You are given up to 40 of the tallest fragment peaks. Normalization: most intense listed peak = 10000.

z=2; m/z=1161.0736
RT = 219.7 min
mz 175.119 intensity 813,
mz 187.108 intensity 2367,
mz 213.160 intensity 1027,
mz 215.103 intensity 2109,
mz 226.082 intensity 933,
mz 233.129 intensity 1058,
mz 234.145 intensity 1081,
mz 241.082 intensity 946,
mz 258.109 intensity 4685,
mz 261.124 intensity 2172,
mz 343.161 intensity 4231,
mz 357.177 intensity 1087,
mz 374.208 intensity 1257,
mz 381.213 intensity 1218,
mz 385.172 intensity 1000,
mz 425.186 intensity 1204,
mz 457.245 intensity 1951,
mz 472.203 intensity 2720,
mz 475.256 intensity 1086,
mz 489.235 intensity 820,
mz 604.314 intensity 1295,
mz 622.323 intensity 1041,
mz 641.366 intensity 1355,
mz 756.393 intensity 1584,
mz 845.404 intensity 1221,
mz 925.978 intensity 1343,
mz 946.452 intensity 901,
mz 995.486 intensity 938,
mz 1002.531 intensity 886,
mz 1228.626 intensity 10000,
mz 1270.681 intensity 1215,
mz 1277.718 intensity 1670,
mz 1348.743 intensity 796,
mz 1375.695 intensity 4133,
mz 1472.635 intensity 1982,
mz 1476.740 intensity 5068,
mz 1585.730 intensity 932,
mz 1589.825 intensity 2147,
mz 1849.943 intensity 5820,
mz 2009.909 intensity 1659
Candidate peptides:
- DVQEPYLTFPEFVDFLFSK - 99%
Backbone bonds with an ion: 12 of 18
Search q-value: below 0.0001
Order taken from the database: D1-V2, P5-Y6, P10-E11, F12-V13, F15-L16, S18-K19
Matched peaks: 187.108 = a2, 215.103 = b2, 233.129 = internal-PY-CO, 234.145 = y2, 258.109 = internal-QE, 261.124 = internal-PY, 343.161 = b3, 357.177 = internal-VQE, 374.208 = internal-PYL, 381.213 = y3, 472.203 = b4, 475.256 = internal-PYLT, 622.323 = internal-PYLTF, 641.366 = y5, 756.393 = y6, 845.404 = b7, 946.452 = b8, 1002.531 = y8, 1228.626 = y10, 1375.695 = y11, 1476.740 = y12, 1589.825 = y13, 1849.943 = y15

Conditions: The biological source of the sample is Drosophila melanogaster. The sample: strain: S2R+; material: cells; genotype: control knockdown (lacZ dsRNA). Proteins were subjected to digestion with trypsin. The fragmentation method was HCD, and the measurements were made on Q Exactive Plus.